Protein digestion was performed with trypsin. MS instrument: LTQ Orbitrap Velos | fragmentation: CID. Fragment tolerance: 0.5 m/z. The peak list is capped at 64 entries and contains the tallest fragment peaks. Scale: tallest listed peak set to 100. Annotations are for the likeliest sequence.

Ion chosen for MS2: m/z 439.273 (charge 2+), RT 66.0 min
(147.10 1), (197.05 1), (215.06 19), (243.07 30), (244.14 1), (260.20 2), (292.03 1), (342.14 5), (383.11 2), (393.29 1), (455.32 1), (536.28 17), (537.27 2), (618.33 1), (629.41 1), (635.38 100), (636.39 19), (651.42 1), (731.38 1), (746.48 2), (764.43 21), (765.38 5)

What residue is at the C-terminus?
That is lysine (K).

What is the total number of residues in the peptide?
Residues: 7.

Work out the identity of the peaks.
y1	147.10
y2	260.20
y4	536.28
y5	635.38
y6	764.43
y6 2+	383.11
b2	243.07
b3	342.14
b6	731.38
y6-H2O	746.48
a2	215.06
y4 isotope	537.27
y5 isotope	636.39
y6 isotope	765.38

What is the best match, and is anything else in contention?
1) IEVLYIK, 99%

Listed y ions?
y1, y2, y4, y5 and y6.